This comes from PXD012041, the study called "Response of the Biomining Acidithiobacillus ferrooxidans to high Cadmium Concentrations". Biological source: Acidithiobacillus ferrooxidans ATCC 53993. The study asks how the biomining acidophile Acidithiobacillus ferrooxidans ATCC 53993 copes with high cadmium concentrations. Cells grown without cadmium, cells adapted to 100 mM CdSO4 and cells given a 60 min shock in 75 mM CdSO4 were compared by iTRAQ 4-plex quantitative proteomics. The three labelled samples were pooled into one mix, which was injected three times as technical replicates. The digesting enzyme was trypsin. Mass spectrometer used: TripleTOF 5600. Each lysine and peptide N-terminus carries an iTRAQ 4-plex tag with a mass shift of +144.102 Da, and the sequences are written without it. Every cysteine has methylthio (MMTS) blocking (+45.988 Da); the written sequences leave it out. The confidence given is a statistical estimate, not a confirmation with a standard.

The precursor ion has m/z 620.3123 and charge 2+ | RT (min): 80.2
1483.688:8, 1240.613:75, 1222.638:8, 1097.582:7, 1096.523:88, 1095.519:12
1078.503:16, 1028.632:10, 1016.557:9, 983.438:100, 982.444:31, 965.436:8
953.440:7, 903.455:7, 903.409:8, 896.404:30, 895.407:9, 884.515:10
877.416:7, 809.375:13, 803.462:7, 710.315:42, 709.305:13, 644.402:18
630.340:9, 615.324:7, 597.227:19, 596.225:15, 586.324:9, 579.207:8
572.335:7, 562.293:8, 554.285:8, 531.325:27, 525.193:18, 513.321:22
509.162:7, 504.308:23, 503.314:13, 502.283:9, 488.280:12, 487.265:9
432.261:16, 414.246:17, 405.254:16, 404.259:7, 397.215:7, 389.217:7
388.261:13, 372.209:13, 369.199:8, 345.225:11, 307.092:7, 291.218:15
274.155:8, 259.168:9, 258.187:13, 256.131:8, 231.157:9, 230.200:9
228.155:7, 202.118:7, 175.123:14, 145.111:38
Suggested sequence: ISSVLAGGSCR
Estimated confidence: 0.99
Mods: only the fixed ones
Calculated monoisotopic mass: 1238.6233 Da
Intensity explained: 24%
Measured neutral mass: 1238.610 Da
Fragment annotation:
1483.688:8 ?, 1240.613:75 ?, 1222.638:8 ?, 1097.582:7 ?, 1096.523:88 ?, 1095.519:12 ?
1078.503:16 ?, 1028.632:10 ?, 1016.557:9 ?, 983.438:100 ?, 982.444:31 y10, 965.436:8 y10-NH3
953.440:7 ?, 903.455:7 ?, 903.409:8 ?, 896.404:30 ?, 895.407:9 y9, 884.515:10 ?
877.416:7 y9-H2O, 809.375:13 ?, 803.462:7 ?, 710.315:42 ?, 709.305:13 y7, 644.402:18 b5
630.340:9 ?, 615.324:7 ?, 597.227:19 ?, 596.225:15 y6, 586.324:9 ?, 579.207:8 y6-NH3
572.335:7 ?, 562.293:8 ?, 554.285:8 ?, 531.325:27 b4, 525.193:18 y5, 513.321:22 b4-H2O
509.162:7 ?, 504.308:23 ?, 503.314:13 ?, 502.283:9 ?, 488.280:12 ?, 487.265:9 ?
432.261:16 b3, 414.246:17 b3-H2O, 405.254:16 ?, 404.259:7 a3, 397.215:7 ?, 389.217:7 ?
388.261:13 ?, 372.209:13 ?, 369.199:8 ?, 345.225:11 b2, 307.092:7 y2-NH3, 291.218:15 ?
274.155:8 ?, 259.168:9 ?, 258.187:13 ?, 256.131:8 ?, 231.157:9 ?, 230.200:9 a1
228.155:7 ?, 202.118:7 ?, 175.123:14 ?, 145.111:38 ?